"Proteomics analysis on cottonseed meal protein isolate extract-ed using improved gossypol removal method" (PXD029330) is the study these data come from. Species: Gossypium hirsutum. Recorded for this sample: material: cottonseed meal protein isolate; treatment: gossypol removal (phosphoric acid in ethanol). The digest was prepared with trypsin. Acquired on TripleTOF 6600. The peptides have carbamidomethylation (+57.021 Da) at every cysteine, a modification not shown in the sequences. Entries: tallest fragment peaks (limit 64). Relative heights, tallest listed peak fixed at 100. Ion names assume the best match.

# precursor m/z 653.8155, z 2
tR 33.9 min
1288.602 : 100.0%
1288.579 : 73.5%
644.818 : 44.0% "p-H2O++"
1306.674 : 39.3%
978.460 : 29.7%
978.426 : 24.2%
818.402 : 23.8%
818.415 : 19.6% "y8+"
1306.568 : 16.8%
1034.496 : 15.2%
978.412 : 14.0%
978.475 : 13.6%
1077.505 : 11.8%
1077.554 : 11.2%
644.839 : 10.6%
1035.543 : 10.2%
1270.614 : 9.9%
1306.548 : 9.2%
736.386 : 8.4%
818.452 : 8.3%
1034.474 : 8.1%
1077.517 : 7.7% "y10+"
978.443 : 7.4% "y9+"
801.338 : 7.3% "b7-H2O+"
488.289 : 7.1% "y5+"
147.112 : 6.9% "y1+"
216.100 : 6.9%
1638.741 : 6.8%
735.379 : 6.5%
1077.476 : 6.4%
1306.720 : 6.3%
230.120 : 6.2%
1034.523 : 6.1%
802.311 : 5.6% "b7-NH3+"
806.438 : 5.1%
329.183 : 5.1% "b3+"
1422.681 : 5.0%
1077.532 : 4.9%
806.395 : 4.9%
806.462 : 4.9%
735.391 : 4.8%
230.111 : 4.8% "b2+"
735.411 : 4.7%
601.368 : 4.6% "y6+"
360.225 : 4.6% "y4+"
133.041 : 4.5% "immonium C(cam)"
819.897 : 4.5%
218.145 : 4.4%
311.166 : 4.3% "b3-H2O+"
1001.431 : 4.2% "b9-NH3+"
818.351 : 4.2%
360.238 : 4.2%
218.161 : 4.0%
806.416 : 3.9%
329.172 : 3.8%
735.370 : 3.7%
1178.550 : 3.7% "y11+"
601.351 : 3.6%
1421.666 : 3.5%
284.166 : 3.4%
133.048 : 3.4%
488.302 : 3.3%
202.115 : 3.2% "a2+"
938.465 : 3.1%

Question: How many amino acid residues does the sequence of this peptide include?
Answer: The peptide has 12 residues.

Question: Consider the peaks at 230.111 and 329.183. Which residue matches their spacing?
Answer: Gap 99.072: valine (V), residue mass 99.068.

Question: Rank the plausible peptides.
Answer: QTVCGCLQAAAK, probability 99%

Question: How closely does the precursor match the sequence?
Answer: With a calculated m/z of 653.8157, the error comes to -0.4 ppm.

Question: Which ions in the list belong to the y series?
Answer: y1, y4, y5, y6, y8, y9, y10 and y11.

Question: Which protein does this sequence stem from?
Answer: Non-specific lipid-transfer protein (LOC107957056, A0A1U8PCH3), residues 69 to 80.